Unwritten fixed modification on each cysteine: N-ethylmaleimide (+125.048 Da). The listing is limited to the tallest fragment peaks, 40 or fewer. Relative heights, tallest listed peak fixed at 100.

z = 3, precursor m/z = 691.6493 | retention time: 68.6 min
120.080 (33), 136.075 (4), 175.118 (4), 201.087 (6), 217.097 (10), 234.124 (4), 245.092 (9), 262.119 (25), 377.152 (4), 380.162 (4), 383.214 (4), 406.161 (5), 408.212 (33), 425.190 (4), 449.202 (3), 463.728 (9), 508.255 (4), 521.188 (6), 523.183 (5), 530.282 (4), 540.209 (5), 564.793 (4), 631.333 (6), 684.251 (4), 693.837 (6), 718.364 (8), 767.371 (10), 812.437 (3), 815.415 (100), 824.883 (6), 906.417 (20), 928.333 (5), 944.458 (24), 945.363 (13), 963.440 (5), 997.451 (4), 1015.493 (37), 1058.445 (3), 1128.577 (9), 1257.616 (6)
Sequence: FNYDFEEIAEPSTFHAR
Chance of being right: 99%
Theoretical neutral mass: 2071.9276 Da
Precursor error: -0.7 ppm
Bonds covered: 15 of 16
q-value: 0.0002
Interpreted peaks: 120.080 = imm(F), 136.075 = imm(Y), 175.118 = y1, 201.087 = int AE, 234.124 = a2, 245.092 = b2-NH3, 262.119 = b2, 383.214 = y3, 406.161 = int FEE, 408.212 = y7++, 463.728 = y8-H2O++, 508.255 = y9++, 521.188 = int DFEE, 523.183 = b4-NH3, 530.282 = y4, 540.209 = b4, 564.793 = y10++, 631.333 = y5, 693.837 = y12++, 718.364 = y6, 767.371 = y13++, 815.415 = y7, 824.883 = y14++, 906.417 = y15++, 928.333 = b7-NH3, 944.458 = y8, 945.363 = b7, 963.440 = y16++, 1015.493 = y9, 1058.445 = b8, 1128.577 = y10, 1257.616 = y11

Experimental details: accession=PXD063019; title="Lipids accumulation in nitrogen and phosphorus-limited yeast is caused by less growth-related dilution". Organisms in this study: Yarrowia lipolytica and Rhodotorula toruloides. Sample details: strain: IFO0880; material: cells; method: label-free data-dependent acquisition, Orbitrap Fusion Lumos. The enzyme used for digestion was trypsin. Note that fragmentation was by HCD.